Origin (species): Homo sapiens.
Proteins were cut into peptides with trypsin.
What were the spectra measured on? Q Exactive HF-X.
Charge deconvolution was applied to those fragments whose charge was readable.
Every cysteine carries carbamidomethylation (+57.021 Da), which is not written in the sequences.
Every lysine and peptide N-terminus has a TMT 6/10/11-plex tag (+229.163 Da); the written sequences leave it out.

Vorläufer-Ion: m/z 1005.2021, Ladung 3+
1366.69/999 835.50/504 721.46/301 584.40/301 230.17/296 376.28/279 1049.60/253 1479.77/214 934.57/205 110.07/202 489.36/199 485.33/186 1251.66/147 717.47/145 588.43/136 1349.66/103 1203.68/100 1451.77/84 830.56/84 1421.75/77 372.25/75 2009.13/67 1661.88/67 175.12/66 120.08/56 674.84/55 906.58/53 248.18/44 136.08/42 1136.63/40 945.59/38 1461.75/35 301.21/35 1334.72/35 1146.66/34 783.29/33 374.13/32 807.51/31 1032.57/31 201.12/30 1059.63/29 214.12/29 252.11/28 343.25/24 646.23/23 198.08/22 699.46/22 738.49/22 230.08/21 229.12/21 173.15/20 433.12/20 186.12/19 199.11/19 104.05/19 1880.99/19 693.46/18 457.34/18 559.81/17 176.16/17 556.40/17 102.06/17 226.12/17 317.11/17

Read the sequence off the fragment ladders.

The 3+ precursor ion, m/z 1005.2021, has neutral mass 3012.584 Da.

y ladder as read from the C-terminus, with water plus a proton (19.018) as the base:
y1 376.28: +357.26 = K(+229.16)
y2 489.36: +113.08 = L/I
y3 588.43: +99.07 = V
y4 717.47: +129.04 = E
y5 830.56: +113.09 = L/I
y6 945.59: +115.03 = D
y7 1059.63: +114.04 = N
y8 1146.66: +87.03 = S
y9 1203.68: +57.02 = G
y10 1334.72: +131.04 = M
y11 1421.75: +87.03 = S
Spacing between the final y ion and MH+: 1591.84 = a stretch of undetermined residues

b ions read from the N-terminal end; the starting point is a proton (1.007):
b1 301.21: +300.20 = A with the terminal +229.16
b2 372.25: +71.04 = A
b3 485.33: +113.08 = L/I
b4 584.40: +99.07 = V
b5 721.46: +137.06 = H
b6 835.50: +114.04 = N
b7 934.57: +99.07 = V
b8 1049.60: +115.03 = D
b9 1136.63: +87.03 = S
b10 1251.66: +115.03 = D
b11 1366.69: +115.03 = D
b12 1479.77: +113.08 = L/I

Joining the ladders at b 1479.77 and y 1421.75: 113.08 = L/I

Matched to AAIVHNVDSDDLISMGSNDIEVLK, 3012.584 Da calc. Telling L from I takes more than these masses.

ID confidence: very high, 99%
Peaks accounted for:
  102.06 imm E
  104.05 imm M
  110.07 imm H
  186.12 NV-CO internal
  201.12 IS internal
  214.12 NV internal
  229.12 DL internal
  230.08 ND internal
  230.17 intact tag
  252.11 HN internal
  301.21 b1
  317.11 SND internal
  372.25 b2
  374.13 GSND internal
  376.28 y1
  433.12 DSDD internal
  457.34 a3
  485.33 b3
  489.36 y2
  556.40 a4
  559.81 b9-H2O++
  584.40 b4
  588.43 y3
  674.84 b11-H2O++
  693.46 a5
  699.46 y4-H2O
  717.47 y4
  721.46 b5
  807.51 a6
  830.56 y5
  835.50 b6
  906.58 a7
  934.57 b7
  945.59 y6
  1032.57 b8-NH3
  1049.60 b8
  1059.63 y7
  1136.63 b9
  1146.66 y8
  1203.68 y9
  1251.66 b10
  1334.72 y10
  1349.66 b11-NH3
  1366.69 b11
  1421.75 y11
  1451.77 a12
  1461.75 b12-H2O
  1479.77 b12
  1661.88 b14-H2O